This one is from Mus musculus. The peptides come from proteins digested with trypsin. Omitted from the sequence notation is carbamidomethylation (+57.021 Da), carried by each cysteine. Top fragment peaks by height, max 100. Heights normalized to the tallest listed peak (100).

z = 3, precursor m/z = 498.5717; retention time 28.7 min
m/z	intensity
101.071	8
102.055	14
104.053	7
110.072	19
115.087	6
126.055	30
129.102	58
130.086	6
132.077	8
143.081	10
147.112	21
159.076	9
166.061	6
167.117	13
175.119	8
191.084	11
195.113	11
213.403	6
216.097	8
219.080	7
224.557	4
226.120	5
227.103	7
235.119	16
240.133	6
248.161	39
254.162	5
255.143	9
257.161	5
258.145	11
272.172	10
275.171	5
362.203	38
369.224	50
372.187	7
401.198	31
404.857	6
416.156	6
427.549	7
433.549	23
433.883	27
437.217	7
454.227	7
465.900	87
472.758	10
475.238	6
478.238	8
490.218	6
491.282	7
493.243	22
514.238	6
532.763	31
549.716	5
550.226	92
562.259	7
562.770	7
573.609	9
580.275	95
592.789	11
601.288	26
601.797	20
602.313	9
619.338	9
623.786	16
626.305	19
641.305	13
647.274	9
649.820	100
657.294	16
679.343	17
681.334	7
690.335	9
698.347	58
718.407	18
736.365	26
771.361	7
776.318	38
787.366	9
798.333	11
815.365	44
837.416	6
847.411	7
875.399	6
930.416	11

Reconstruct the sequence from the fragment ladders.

At charge 3+, a precursor m/z of 498.5717 gives a neutral mass of 1492.693 Da.

Beginning at water plus a proton (19.018), read the y ions from the C-terminus:
y1 147.112: +128.094 = K
y2 275.171: +128.059 = Q
y3 362.203: +87.032 = S
y4 493.243: +131.040 = M
y5 580.275: +87.032 = S
y6 679.343: +99.068 = V
y7 736.365: +57.022 = G
y8 837.416: +101.051 = T
Final y -> MH+: 656.28 = a stretch of undetermined residues

b ladder (N-terminus first), start = proton (1.007):
b? 657.294: +656.287 = a stretch of undetermined residues
b? 815.365: +158.071 = a gap (could be A + S, or G + T, in either order)

Partial sequence: [656.287]TGVSMSQK.

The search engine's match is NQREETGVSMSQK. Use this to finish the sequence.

656.287: NQREE, 656.288 by calculation
Peptide mass: 1492.694 Da (calculated).

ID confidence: 99%
Ion assignments:
- y_1+, 147.112
- y_2+, 275.171
- y_3+, 362.203
- y_4+, 493.243
- y_5+, 580.275
- y_6+, 679.343
- y_7+, 736.365
- y_8+, 837.416
- y_11++, 626.305
- y_12++, 690.335
- b_5+, 657.294
- b_7+, 815.365
- y_1-H2O+, 129.102
- y_1-NH3+, 130.086
- y_2-H2O+, 257.161
- y_2-NH3+, 258.145
- y_5-H2O+, 562.259
- b_7-NH3+, 798.333
- a_7+, 787.366
- imm Q, 101.071
- imm E, 102.055
- imm M, 104.053